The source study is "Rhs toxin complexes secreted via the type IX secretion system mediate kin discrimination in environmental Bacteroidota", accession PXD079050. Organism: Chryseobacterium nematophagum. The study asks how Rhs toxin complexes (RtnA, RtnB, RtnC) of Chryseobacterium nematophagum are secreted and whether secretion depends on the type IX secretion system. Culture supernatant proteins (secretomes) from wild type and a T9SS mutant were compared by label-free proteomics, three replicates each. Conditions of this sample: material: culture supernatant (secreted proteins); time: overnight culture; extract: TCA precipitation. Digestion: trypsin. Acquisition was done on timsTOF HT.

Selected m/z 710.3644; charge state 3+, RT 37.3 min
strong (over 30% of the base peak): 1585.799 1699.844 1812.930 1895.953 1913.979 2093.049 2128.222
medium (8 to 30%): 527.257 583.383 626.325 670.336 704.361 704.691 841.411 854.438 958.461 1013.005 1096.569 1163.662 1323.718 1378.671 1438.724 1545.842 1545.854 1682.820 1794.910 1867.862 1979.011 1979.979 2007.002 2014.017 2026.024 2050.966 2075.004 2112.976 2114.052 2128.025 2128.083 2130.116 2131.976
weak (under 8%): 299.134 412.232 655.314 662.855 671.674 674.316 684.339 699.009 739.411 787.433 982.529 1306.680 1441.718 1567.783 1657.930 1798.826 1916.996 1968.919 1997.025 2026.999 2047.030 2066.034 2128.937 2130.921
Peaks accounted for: b3-H2O 299.134, y3 412.232, y4 527.257, y5 626.325, b6-NH3 674.316, precursor-H2O+++ 704.361, precursor-NH3+++ 704.691, y6 739.411, y14-H2O++ 841.411, y7 854.438, y8 982.529, y9 1096.569, y11-NH3 1306.680, y11 1323.718, y12 1438.724, y13-H2O 1567.783, y13 1585.799, y14-NH3 1682.820, y14 1699.844, y15-H2O 1794.910, y15 1812.930, y16-H2O 1895.953, y16 1913.979, y17-H2O 1997.025
Peptide: NTTLNFDNLNKDIVDQHK, probability 0.99
Modified residues: none | Theoretical neutral mass: 2128.0549 Da | Error: +7.7 ppm | Intensity explained: 53% | Cleavages seen: 13 of 17 | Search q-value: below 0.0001 | Neutral mass: 2128.071 Da | Residues the ladder does not order: N1-T2, N8-L9, Q16-K18